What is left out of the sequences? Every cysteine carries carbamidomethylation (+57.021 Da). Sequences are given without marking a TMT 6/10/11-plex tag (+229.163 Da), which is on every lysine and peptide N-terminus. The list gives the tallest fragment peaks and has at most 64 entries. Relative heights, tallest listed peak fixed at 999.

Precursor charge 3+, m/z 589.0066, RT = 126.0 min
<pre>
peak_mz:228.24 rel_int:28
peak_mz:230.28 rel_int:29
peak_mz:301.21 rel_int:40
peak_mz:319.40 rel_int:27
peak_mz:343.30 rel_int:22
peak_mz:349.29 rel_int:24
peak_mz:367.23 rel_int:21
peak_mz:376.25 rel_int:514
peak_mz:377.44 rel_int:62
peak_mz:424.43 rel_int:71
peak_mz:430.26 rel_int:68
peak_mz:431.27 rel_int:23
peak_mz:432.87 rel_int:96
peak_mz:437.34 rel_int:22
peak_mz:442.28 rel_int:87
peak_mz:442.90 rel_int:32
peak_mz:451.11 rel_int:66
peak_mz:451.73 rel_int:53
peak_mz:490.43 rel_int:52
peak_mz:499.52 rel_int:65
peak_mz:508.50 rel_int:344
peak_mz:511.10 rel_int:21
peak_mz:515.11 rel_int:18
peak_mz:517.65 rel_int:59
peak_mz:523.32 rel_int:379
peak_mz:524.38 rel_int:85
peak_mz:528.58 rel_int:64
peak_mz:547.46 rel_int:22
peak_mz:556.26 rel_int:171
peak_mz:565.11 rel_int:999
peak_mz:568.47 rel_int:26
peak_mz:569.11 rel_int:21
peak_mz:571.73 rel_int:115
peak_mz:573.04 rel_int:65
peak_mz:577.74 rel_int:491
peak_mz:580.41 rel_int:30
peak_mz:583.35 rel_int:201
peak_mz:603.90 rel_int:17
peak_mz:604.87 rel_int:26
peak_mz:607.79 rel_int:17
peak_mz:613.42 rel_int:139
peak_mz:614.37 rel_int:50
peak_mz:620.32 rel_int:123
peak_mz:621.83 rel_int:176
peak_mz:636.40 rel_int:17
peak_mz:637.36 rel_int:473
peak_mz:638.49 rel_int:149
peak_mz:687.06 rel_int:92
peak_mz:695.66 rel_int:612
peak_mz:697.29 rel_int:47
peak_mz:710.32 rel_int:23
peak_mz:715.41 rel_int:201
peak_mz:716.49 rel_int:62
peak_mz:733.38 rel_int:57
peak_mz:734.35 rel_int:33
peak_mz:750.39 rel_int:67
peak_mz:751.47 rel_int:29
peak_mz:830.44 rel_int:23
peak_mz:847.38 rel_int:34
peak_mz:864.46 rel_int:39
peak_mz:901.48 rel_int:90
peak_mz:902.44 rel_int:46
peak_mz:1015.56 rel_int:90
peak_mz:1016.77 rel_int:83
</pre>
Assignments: 376.25 (y1+), 523.32 (y2+), 637.36 (y3+), 750.39 (y4+), 864.46 (y5+), 432.87 (y5++), 343.30 (b1+), 430.26 (b2+), 715.41 (b5+), 901.48 (b6+), 1015.56 (b7+), 508.50 (b7++), 565.11 (b8++), 621.83 (b9++), 695.66 (b10++), 733.38 (y4-NH3+), 442.28 (b6-H2O++), 556.26 (b8-H2O++ or b8-NH3++), 620.32 (y3-NH3+ or y8++), 583.35 (precursor-H2O+++), 377.44 (y1+ isotope), 431.27 (b2+ isotope), 524.38 (y2+ isotope), 638.49 (y3+ isotope), 716.49 (b5+ isotope), 734.35 (y4-NH3+ isotope), 751.47 (y4+ isotope), 902.44 (b6+ isotope)
Likeliest peptide: LSPSTWNLNFK - 99%
Modifications: only the fixed ones | Elemental formula: C77[13C]8H131N17[15N]2O21 | Calculated monoisotopic mass: 1763.9976 Da | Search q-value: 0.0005 | Protein's organism: Paratrimastix pyriformis | Observed mass: 1763.998 Da | Order not fixed by the main ion series: P3-T5

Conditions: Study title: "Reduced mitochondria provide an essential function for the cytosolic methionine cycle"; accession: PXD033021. Source species: Paratrimastix pyriformis. The sample: material: cells; tmt channels: differential centrifugation subcellular fractions (LOPIT). The digestion used trypsin. Data were collected with CID fragmentation on Orbitrap Fusion. MS2 resolution: low (0.5 m/z tolerance).